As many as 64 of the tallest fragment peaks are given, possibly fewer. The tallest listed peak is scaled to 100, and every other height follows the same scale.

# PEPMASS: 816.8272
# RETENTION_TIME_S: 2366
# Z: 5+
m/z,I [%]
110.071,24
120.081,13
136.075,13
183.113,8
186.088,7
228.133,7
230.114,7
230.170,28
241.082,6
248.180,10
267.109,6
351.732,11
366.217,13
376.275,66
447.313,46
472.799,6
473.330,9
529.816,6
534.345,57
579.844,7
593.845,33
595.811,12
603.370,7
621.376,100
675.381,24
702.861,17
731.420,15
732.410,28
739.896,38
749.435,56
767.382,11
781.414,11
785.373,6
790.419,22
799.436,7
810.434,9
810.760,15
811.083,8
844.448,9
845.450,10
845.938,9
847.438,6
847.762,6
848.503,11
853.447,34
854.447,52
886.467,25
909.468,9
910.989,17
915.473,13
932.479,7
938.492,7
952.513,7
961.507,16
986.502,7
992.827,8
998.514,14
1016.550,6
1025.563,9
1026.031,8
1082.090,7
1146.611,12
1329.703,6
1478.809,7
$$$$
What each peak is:
ion	m/z
immonium H	110.071
immonium Y	136.075
GQ internal	186.088
VQ internal	228.133
TQ internal	230.114
intact tag	230.170
EH internal	267.109
b2^2	351.732
y5-H2O^2	366.217
y1	376.275
y2	447.313
b4^2	472.799
b5^2	529.816
y3	534.345
b6^2	593.845
y4-H2O	603.370
y4	621.376
b7^2	675.381
y5-H2O	731.420
y5-NH3	732.410
b8^2	739.896
y5	749.435
b9-H2O^2	781.414
b9^2	790.419
b16^3	810.434
b10-H2O^2	845.450
b10-NH3^2	845.938
y6	848.503
b17^3	853.447
b10^2	854.447
b18^3	886.467
b11^2	910.989
b19^3	915.473
b12-H2O^2	952.513
b12^2	961.507
b13-H2O^2	1016.550
b13^2	1025.563
b14^2	1082.090
b15^2	1146.611
b8	1478.809
Candidate: [TMT6plex]-K[TMT6plex]DIENQYETQITQIEHEVSSSGQEVQSSAK[TMT6plex]
Confidence in the match: firm
Chemical formula: C165[13C]12H286N43[15N]3O63
Monoisotopic mass: 4079.0903 Da
Precursor mass error: +2.3 ppm
Matched intensity: 80%
Backbone bonds with an ion: 23 of 29
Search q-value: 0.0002
From protein: Keratin, type I cytoskeletal 9 (KRT9, P35527)
Order not fixed by the main ion series: K1-D2, I3-E4, S20-E24

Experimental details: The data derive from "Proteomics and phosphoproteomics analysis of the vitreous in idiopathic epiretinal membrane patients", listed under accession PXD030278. Origin (species): Homo sapiens. Sample details: material: vitreous humor. Digestion enzyme: trypsin. MS/MS on Orbitrap Exploris 480, fragmentation by HCD.